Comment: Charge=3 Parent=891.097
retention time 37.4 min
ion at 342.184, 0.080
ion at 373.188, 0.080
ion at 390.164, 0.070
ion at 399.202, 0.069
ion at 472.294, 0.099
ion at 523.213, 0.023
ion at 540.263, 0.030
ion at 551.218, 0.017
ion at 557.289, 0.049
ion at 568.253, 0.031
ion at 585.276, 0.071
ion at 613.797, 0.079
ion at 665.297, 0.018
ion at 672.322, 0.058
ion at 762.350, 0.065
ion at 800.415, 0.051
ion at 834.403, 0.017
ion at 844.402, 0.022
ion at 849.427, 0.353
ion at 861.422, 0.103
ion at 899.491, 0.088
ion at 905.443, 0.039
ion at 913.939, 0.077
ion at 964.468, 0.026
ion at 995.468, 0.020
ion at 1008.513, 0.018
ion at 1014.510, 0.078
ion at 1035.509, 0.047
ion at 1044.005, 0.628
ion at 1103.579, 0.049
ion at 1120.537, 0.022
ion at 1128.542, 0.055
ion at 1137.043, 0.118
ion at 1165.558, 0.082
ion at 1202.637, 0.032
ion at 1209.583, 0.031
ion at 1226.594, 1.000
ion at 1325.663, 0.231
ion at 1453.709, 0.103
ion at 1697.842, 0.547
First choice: NNLGWPYEPFQVPDDVKSHWSR (0.99)
Modified residues: none | Matched intensity: 87% | Backbone bonds with an ion: 14 of 21 | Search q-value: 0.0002 | Precursor neutral mass: 2670.269 Da | Residues whose order the peaks leave open: N1-L3, P9-F10, P13-D14, H19-R22
Ion assignments:
  672.322 y5
  800.415 y6
  899.491 y7
  1014.510 y8
  1226.594 y10
  613.797 y10++
  1325.663 y11
  1453.709 y12
  1697.842 y14
  849.427 y14++
  913.939 y15++
  995.468 y16++
  1137.043 y18++
  1165.558 y19++
  399.202 b4
  585.276 b5
  1044.005 b18++
  1209.583 y10-NH3
  905.443 y15-NH3++
  1035.509 y17-NH3++
  1128.542 y18-NH3++
  568.253 b5-NH3
  665.297 b6-NH3
  373.188 int PFQ
  390.164 int PYE
  762.350 int PYEPFQ

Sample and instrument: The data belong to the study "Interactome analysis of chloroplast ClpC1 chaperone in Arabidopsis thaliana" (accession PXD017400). Source species: Arabidopsis thaliana. The sample: material: rosette leaf, StrepTactin affinity eluate. Digestion was done with trypsin. Tandem mass spectra were obtained on Q Exactive.